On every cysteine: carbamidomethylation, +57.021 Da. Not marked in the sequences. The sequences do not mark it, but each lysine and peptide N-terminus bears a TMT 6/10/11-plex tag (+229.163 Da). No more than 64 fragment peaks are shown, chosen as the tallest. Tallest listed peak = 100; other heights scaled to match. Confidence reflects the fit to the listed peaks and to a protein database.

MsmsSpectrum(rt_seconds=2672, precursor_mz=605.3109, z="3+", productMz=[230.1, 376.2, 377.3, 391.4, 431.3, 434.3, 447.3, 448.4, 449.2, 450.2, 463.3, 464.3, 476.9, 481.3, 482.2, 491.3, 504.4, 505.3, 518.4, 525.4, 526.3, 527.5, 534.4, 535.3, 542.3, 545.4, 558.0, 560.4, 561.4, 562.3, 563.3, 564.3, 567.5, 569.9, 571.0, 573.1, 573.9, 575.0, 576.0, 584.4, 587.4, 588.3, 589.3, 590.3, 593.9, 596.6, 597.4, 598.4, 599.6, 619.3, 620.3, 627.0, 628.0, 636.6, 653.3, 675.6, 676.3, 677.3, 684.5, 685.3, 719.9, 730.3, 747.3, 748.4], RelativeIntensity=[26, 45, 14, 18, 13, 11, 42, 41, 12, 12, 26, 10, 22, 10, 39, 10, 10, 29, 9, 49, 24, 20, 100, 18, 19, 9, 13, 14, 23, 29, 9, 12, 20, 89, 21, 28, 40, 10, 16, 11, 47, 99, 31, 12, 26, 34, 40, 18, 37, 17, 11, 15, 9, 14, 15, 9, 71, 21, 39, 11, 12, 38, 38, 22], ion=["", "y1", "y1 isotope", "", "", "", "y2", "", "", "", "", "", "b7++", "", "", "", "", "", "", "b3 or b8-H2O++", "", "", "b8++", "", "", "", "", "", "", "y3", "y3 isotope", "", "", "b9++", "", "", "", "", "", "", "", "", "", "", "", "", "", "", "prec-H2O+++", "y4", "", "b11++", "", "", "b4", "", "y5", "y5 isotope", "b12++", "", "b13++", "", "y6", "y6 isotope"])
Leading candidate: ASHQQNGDAGGDAK
Probability: 0.99
Close rivals: none found
PTMs: only the fixed ones
Taxon: Homo sapiens
Precursor neutral mass: 1812.911 Da

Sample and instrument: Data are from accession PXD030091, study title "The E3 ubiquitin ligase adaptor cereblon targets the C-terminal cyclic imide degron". The study's record names Homo sapiens and Bos taurus. Recorded for this sample: strain: MM.1S; material: cells. The digesting enzyme was trypsin. The fragmentation method was CID, and the measurements were made on Orbitrap Fusion Lumos. The fragment scans are low resolution (about ±0.5 m/z).